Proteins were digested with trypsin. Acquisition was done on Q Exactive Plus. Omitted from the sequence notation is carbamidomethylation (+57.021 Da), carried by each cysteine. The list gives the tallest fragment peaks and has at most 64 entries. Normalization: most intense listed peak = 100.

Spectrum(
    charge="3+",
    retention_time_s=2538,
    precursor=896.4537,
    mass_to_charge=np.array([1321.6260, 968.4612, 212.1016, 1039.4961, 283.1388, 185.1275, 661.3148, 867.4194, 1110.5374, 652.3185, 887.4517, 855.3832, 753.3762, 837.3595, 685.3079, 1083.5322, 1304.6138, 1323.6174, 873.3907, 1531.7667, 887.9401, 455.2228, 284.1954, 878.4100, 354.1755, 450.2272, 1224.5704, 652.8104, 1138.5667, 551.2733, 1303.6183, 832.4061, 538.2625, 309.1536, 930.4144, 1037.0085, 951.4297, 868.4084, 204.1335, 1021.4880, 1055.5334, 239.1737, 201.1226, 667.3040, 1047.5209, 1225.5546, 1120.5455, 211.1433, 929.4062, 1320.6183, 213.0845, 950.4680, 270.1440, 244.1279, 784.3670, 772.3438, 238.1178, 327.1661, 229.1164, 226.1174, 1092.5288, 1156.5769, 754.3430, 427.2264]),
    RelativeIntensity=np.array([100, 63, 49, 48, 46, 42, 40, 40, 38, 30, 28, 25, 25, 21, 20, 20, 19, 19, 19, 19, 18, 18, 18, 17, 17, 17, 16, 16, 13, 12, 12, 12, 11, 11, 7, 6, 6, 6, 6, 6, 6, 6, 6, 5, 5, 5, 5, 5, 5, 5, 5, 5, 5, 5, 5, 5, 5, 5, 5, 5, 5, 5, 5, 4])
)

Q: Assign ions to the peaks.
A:
y13: 1321.6260
y9: 968.4612
internal PN: 212.1016
y10: 1039.4961
internal PNA: 283.1388
b2: 185.1275
y13++: 661.3148
y8: 867.4194
y11: 1110.5374
y6: 652.3185
y7: 753.3762
y13-NH3: 1304.6138
y15: 1531.7667
internal PATGQ: 455.2228
b3: 284.1954
internal PNAA: 354.1755
y4: 450.2272
y12: 1224.5704
y13-NH3++: 652.8104
b12-H2O: 1138.5667
y5: 551.2733
y13-H2O: 1303.6183
y9-NH3: 951.4297
y10-H2O: 1021.4880
b11: 1055.5334
internal PI: 211.1433
internal PAT: 270.1440
internal AAT: 244.1279
internal PATG: 327.1661
internal AAT-H2O: 226.1174
y11-H2O: 1092.5288
b12: 1156.5769

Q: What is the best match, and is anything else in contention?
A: ALVPATGQTESTPIPNAATNTTTSSTR (prob. 99%)

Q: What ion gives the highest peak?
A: m/z 1321.6260: y13, the last 13 residues (PNAATNTTTSSTR), charge 1+.

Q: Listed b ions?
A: b2, b3, b11 and b12.

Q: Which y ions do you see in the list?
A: y4, y5, y6, y7, y8, y9, y10, y11, y12, y13 and y15.

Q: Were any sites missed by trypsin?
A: Zero.